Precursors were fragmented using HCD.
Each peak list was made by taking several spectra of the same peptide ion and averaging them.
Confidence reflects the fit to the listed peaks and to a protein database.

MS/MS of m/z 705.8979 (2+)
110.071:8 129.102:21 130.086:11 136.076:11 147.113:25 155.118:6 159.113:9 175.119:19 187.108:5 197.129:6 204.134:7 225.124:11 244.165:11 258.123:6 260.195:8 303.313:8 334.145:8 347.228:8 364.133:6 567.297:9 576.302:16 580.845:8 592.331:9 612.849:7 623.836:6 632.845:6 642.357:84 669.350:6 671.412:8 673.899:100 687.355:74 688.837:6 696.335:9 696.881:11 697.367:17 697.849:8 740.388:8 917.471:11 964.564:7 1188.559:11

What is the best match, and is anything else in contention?
SVM(ox)LHRPNLSLK
Probability: 99%
Competing matches: none found

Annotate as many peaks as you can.
673.90 is parent-CH4SO++; 147.11 is y1; 129.10 is y1-H2O; 576.30 is b10++; 696.88 is parent-H2O++; 130.09 is y1-NH3; 159.11 is a2; 567.30 is b10-H2O++; 334.15 is b3; 347.23 is y3; 110.07 is imm. H; 580.85 is y10-CH4SO++; 740.39 is b6; 260.20 is y2; 671.41 is y6; 964.56 is y8; 612.85 is y10++; 623.84 is b11-H2O++; 632.85 is b11++; 187.11 is b2

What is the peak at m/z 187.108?
The peak at m/z 187.108 is b2: the first 2 residues (SV), charge 1+.

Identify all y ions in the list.
y1, y2, y3, y6, y8 and y10.